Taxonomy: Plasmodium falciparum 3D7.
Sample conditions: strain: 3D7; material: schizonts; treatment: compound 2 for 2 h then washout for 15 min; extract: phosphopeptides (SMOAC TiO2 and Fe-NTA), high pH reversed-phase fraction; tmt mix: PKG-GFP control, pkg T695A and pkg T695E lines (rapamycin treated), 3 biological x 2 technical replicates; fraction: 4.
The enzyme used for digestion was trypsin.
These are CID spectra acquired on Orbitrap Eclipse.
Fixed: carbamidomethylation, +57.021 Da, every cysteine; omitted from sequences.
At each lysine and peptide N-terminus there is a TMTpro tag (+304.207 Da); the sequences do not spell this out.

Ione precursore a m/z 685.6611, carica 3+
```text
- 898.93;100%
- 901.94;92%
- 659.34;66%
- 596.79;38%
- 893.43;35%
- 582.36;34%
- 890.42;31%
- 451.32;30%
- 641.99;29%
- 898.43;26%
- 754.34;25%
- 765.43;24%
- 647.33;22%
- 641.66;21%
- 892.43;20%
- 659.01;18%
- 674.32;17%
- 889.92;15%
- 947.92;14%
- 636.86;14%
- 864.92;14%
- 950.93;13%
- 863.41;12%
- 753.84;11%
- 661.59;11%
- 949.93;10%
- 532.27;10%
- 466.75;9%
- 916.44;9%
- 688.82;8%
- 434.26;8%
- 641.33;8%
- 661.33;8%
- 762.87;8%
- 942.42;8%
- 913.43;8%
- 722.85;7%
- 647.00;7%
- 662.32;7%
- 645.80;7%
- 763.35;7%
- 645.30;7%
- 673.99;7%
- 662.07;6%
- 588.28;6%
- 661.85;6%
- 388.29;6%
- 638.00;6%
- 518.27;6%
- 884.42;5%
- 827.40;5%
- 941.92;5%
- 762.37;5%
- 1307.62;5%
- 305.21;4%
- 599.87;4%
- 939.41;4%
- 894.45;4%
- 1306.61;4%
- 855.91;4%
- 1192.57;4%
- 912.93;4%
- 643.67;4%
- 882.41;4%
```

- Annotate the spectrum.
  305.21: tag ion
434.26: b1
451.32: y1
466.75: b5 2+
532.27: b6 2+
582.36: y2
588.28: b7-NH3 2+
596.79: b7 2+
645.30: b8-NH3 2+
645.80: b8-NH3 2+ iso1
753.84: b10-H3PO4 2+
762.37: y10-H3PO4 2+
765.43: y4-H3PO4
863.41: y4
1192.57: b7
1306.61: b8
1307.62: b8 iso1

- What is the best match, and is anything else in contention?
  ERNNNMENS(ph)MK (confidence 99%)

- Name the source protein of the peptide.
  RNA-binding protein, putative (PF3D7_0927600, Q8I2N3), residues 368 to 378.

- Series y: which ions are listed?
  y1, y2 and y4.

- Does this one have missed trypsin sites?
  1, on the C-terminal side of R2.